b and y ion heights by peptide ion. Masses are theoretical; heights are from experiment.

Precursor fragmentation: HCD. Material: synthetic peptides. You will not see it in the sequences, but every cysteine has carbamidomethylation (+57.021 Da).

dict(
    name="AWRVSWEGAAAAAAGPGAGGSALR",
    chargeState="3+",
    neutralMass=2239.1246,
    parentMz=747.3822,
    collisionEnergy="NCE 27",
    peaks=[
    (175.119,9,"y1"),
    (288.203,2,"y2"),
    (393.217,48,"y9(2+)"),
    (414.225,2,"b3"),
    (421.728,15,"y10(2+)"),
    (457.246,4,"y11(2+)"),
    (486.738,4,"b8(2+)"),
    (492.765,4,"y12(2+)"),
    (503.294,4,"y5"),
    (522.257,21,"b9(2+)"),
    (528.283,3,"y13(2+)"),
    (557.775,39,"b10(2+)"),
    (560.315,24,"y6"),
    (593.294,51,"b11(2+)"),
    (600.325,4,"b5"),
    (628.812,41,"b12(2+)"),
    (631.352,8,"y7"),
    (664.331,18,"b13(2+)"),
    (688.374,13,"y8"),
    (699.849,6,"b14(2+)"),
    (728.360,6,"b15(2+)"),
    (785.426,82,"y9"),
    (840.916,2,"b18(2+)"),
    (842.448,100,"y10"),
    (913.485,40,"y11"),
    (915.447,5,"b7"),
    (972.469,4,"b8"),
    (984.522,22,"y12"),
    (1043.506,11,"b9"),
    (1055.559,15,"y13"),
    (1114.543,12,"b10"),
    (1126.596,4,"y14"),
    (1185.580,10,"b11"),
    (1256.617,4,"b12"),
    (1327.654,7,"b13"),
    (1398.691,8,"b14"),
    (1455.713,15,"b15")
]
)

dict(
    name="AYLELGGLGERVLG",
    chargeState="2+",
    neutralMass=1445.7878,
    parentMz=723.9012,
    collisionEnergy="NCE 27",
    peaks=[
    (189.123,12,"y2"),
    (235.108,38,"b2"),
    (348.192,24,"b3"),
    (444.293,7,"y4"),
    (477.234,28,"b4"),
    (573.336,7,"y5"),
    (580.309,10,"b11(2+)"),
    (590.318,14,"b5"),
    (606.851,13,"y12(2+)"),
    (629.843,18,"b12(2+)"),
    (630.357,42,"y6"),
    (686.385,10,"b13(2+)"),
    (800.462,28,"y8"),
    (817.445,8,"b8"),
    (857.484,100,"y9"),
    (970.568,55,"y10"),
    (1099.611,35,"y11"),
    (1212.695,9,"y12"),
    (1258.679,9,"b12")
]
)

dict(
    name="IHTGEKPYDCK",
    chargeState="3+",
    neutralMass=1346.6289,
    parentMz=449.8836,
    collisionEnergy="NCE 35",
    peaks=[
    (147.113,21,"y1"),
    (251.150,79,"b2"),
    (307.143,100,"y2"),
    (341.647,52,"y5(2+)"),
    (352.198,10,"b3"),
    (405.694,7,"y6(2+)"),
    (409.219,4,"b4"),
    (422.170,26,"y3"),
    (498.726,9,"y8(2+)"),
    (521.254,8,"b9(2+)"),
    (538.262,7,"b5"),
    (549.250,37,"y9(2+)"),
    (585.234,31,"y4"),
    (617.780,15,"y10(2+)"),
    (666.357,4,"b6"),
    (682.286,88,"y5"),
    (810.381,6,"y6"),
    (996.445,5,"y8"),
    (1097.493,4,"y9")
]
)

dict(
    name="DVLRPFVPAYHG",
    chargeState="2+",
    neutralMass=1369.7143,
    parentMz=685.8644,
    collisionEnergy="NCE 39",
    peaks=[
    (213.098,100,"y2"),
    (215.103,8,"b2"),
    (328.187,3,"b3"),
    (364.708,1,"b6(2+)"),
    (376.162,9,"y3"),
    (414.242,3,"b7(2+)"),
    (444.224,1,"y8(2+)"),
    (447.199,2,"y4"),
    (462.769,2,"b8(2+)"),
    (484.288,18,"b4"),
    (544.251,11,"y5"),
    (581.341,1,"b5"),
    (728.409,9,"b6"),
    (827.477,25,"b7"),
    (887.441,1,"y8"),
    (924.530,1,"b8"),
    (995.567,23,"b9"),
    (1156.626,1,"y10"),
    (1158.631,16,"b10")
]
)

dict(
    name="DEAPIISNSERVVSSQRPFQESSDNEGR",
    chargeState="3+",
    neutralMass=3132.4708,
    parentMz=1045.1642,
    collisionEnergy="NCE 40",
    peaks=[
    (175.119,35,"y1"),
    (232.140,75,"y2"),
    (245.077,98,"b2"),
    (316.114,44,"b3"),
    (361.183,7,"y3"),
    (413.167,31,"b4"),
    (475.226,100,"y4"),
    (526.251,8,"b5"),
    (590.253,5,"y5"),
    (711.324,7,"y12(2+)"),
    (764.317,25,"y7"),
    (893.360,12,"y8"),
    (961.454,8,"y17(2+)"),
    (1021.418,9,"y9"),
    (1039.504,28,"y18(2+)"),
    (1185.588,7,"b21(2+)"),
    (1265.539,50,"y11"),
    (1272.620,9,"b23(2+)"),
    (1330.133,21,"b24(2+)")
]
)

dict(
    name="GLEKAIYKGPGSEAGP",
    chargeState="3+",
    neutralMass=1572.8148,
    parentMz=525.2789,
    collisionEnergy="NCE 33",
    peaks=[
    (116.071,100,"y1"),
    (171.113,10,"b2"),
    (173.092,73,"y2"),
    (244.129,4,"y3"),
    (300.155,4,"b3"),
    (373.172,1,"y4"),
    (428.250,4,"b4"),
    (452.269,1,"b8(2+)"),
    (480.779,1,"b9(2+)"),
    (499.287,15,"b5"),
    (529.306,1,"b10(2+)"),
    (557.816,1,"b11(2+)"),
    (601.332,2,"b12(2+)"),
    (612.372,18,"b6"),
    (614.278,1,"y7"),
    (637.841,1,"y13(2+)"),
    (665.854,16,"b13(2+)"),
    (671.299,1,"y8"),
    (701.372,7,"b14(2+)"),
    (702.362,2,"y14(2+)"),
    (729.883,8,"b15(2+)"),
    (775.435,9,"b7"),
    (799.394,1,"y9"),
    (1114.625,1,"b11")
]
)

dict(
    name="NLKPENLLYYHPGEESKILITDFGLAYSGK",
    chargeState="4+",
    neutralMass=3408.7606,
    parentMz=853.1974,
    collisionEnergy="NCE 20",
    peaks=[
    (147.113,14,"y1"),
    (204.134,10,"y2"),
    (228.134,34,"b2"),
    (291.166,21,"y3"),
    (356.229,22,"b3"),
    (454.230,20,"y4"),
    (525.267,10,"y5"),
    (693.364,39,"b11(2+)"),
    (695.372,37,"y7"),
    (696.367,12,"b6"),
    (709.369,38,"b18(3+)"),
    (747.063,27,"b19(3+)"),
    (784.758,43,"b20(3+)"),
    (809.452,16,"b7"),
    (818.441,24,"b21(3+)"),
    (842.441,71,"y8"),
    (856.783,22,"b22(3+)"),
    (942.960,21,"b16(2+)"),
    (943.488,26,"y25(3+)"),
    (957.468,46,"y9"),
    (964.504,14,"y18(2+)"),
    (986.187,14,"b26(3+)"),
    (986.503,24,"y26(3+)"),
    (1007.007,33,"b17(2+)"),
    (1013.031,73,"y19(2+)"),
    (1018.853,76,"y27(3+)"),
    (1058.515,100,"y10"),
    (1061.552,33,"y28(3+)"),
    (1088.559,18,"b29(3+)"),
    (1171.599,31,"y11"),
    (1248.662,15,"b10"),
    (1284.671,18,"b22(2+)"),
    (1284.683,18,"y12")
]
)

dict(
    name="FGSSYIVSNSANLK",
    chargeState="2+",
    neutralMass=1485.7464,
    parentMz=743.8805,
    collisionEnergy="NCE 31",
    peaks=[
    (147.113,14,"y1"),
    (205.097,33,"b2"),
    (260.197,8,"y2"),
    (292.129,18,"b3"),
    (374.240,16,"y3"),
    (379.161,5,"b4"),
    (445.277,8,"y4"),
    (473.272,2,"y9(2+)"),
    (532.309,12,"y5"),
    (542.225,10,"b5"),
    (646.352,21,"y6"),
    (655.309,7,"b6"),
    (733.384,79,"y7"),
    (754.377,2,"b7"),
    (832.452,100,"y8"),
    (945.536,59,"y9"),
    (1108.600,18,"y10"),
    (1195.632,11,"y11"),
    (1282.664,5,"y12"),
    (1339.685,3,"y13"),
    (1340.648,3,"b13")
]
)

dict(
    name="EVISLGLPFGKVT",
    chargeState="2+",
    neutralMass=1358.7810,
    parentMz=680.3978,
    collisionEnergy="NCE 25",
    peaks=[
    (120.066,10,"y1"),
    (219.134,21,"y2"),
    (229.118,48,"b2"),
    (324.689,1,"y6(2+)"),
    (342.202,19,"b3"),
    (347.229,4,"y3"),
    (404.250,12,"y4"),
    (429.234,14,"b4"),
    (509.800,1,"y10(2+)"),
    (542.318,7,"b5"),
    (551.319,3,"y5"),
    (566.342,11,"y11(2+)"),
    (571.334,10,"b11(2+)"),
    (599.340,21,"b6"),
    (615.876,1,"y12(2+)"),
    (620.869,12,"b12(2+)"),
    (648.372,100,"y6"),
    (712.424,22,"b7"),
    (761.456,10,"y7"),
    (809.477,1,"b8"),
    (818.477,48,"y8"),
    (931.561,11,"y9"),
    (956.545,3,"b9"),
    (1013.567,3,"b10"),
    (1018.593,31,"y10"),
    (1131.677,15,"y11"),
    (1141.662,10,"b11"),
    (1240.730,5,"b12")
]
)

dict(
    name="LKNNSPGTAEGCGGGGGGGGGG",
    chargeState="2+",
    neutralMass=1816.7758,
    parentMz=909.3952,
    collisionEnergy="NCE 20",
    peaks=[
    (133.061,1,"y2"),
    (190.082,2,"y3"),
    (242.186,16,"b2"),
    (304.125,7,"y5"),
    (356.229,3,"b3"),
    (361.147,10,"y6"),
    (418.168,13,"y7"),
    (470.272,14,"b4"),
    (475.190,15,"y8"),
    (532.211,12,"y9"),
    (557.304,79,"b5"),
    (589.232,27,"y10"),
    (654.357,4,"b6"),
    (711.378,8,"b7"),
    (729.326,2,"b16(2+)"),
    (749.263,7,"y11"),
    (757.836,7,"b17(2+)"),
    (786.347,15,"b18(2+)"),
    (806.285,51,"y12"),
    (812.426,23,"b8"),
    (814.858,19,"b19(2+)"),
    (843.368,27,"b20(2+)"),
    (852.853,5,"y21(2+)"),
    (871.879,24,"b21(2+)"),
    (883.463,30,"b9"),
    (935.327,29,"y13"),
    (1006.364,23,"y14"),
    (1012.506,42,"b10"),
    (1069.527,6,"b11"),
    (1107.412,6,"y15"),
    (1164.433,6,"y16"),
    (1229.558,16,"b12"),
    (1261.486,100,"y17"),
    (1286.579,7,"b13"),
    (1343.601,9,"b14"),
    (1348.518,14,"y18"),
    (1400.622,9,"b15"),
    (1457.644,7,"b16"),
    (1462.561,4,"y19"),
    (1514.665,5,"b17"),
    (1571.687,2,"b18"),
    (1576.604,13,"y20")
]
)

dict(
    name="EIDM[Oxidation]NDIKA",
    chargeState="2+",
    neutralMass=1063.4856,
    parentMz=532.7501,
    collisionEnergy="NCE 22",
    peaks=[
    (218.150,91,"y2"),
    (243.134,28,"b2"),
    (331.234,39,"y3"),
    (411.687,47,"y7(2+)"),
    (446.261,13,"y4"),
    (468.229,10,"y8(2+)"),
    (560.304,25,"y5"),
    (707.339,16,"y6"),
    (822.366,100,"y7"),
    (847.350,10,"b7")
]
)

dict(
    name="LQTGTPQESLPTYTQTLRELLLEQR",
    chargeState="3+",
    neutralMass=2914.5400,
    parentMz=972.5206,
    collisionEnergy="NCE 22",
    peaks=[
    (175.119,2,"y1"),
    (242.150,75,"b2"),
    (303.178,6,"y2"),
    (343.198,23,"b3"),
    (400.219,7,"b4"),
    (501.267,71,"b5"),
    (726.378,3,"b7"),
    (750.431,3,"y12(2+)"),
    (855.421,5,"b8"),
    (882.486,2,"y14(2+)"),
    (931.013,28,"y15(2+)"),
    (942.453,3,"b9"),
    (987.555,8,"y16(2+)"),
    (1031.071,13,"y17(2+)"),
    (1055.537,4,"b10"),
    (1095.592,8,"y18(2+)"),
    (1159.621,4,"y19(2+)"),
    (1208.148,100,"y20(2+)"),
    (1258.671,5,"y21(2+)"),
    (1287.182,13,"y22(2+)"),
    (1337.706,25,"y23(2+)")
]
)